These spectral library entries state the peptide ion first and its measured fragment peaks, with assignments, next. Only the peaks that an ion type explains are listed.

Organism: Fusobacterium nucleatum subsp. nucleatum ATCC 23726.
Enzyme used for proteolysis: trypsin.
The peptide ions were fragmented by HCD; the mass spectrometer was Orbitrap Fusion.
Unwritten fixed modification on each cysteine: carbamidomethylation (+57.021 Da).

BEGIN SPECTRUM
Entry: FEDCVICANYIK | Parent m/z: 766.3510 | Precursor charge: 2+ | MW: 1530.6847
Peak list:
129.102 | 22 <y1-H2O>
130.087 | 16 <y1-NH3>
133.043 | 12 <imm. C(cam)>
136.076 | 20 <imm. Y>
147.113 | 38 <y1>
249.124 | 100 <a2>
260.198 | 28 <y2>
277.119 | 58 <b2>
346.119 | 34 <int(CAN)>
349.152 | 16 <int(ANY)>
375.135 | 23 <int(DCV)>
387.098 | 16 <int(EDC-H2O)>
392.147 | 33 <b3>
405.109 | 11 <int(EDC)>
423.262 | 17 <y3>
459.203 | 12 <int(ICAN)>
509.183 | 35 <int(CANY)>
537.305 | 22 <y4>
608.342 | 22 <y5>
768.373 | 58 <y6>
881.457 | 64 <y7>
980.526 | 21 <y8>
1255.585 | 16 <y10>
END SPECTRUM
Confidence in the match: very high, 99%

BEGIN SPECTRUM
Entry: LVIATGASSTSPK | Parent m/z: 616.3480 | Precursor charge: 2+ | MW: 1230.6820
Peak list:
129.102 | 32 <y1-H2O>
130.086 | 8 <y1-NH3>
147.113 | 26 <y1>
155.082 | 13 <int(AT-H2O)>
157.134 | 18 <int(IA-CO)>
173.092 | 10 <int(AT)>
185.129 | 17 <int(IA)>
185.165 | 100 <a2>
213.160 | 84 <b2>
216.098 | 4 <int(GAS)>
226.155 | 6 <y2-H2O>
244.166 | 39 <y2>
268.166 | 7 <int(IAT-H2O)>
284.197 | 5 <int(VIA)>
286.177 | 5 <int(IAT)>
326.245 | 16 <b3>
331.198 | 20 <y3>
432.246 | 9 <y4>
444.726 | 11 <y10-H2O^2>
501.268 | 5 <y5-H2O>
519.279 | 10 <y5>
606.311 | 20 <y6>
677.349 | 14 <y7>
734.370 | 41 <y8>
817.406 | 5 <y9-H2O>
835.418 | 51 <y9>
888.444 | 12 <y10-H2O>
906.455 | 61 <y10>
1001.529 | 8 <y11-H2O>
1019.539 | 46 <y11>
END SPECTRUM
Confidence in the match: very high, 99%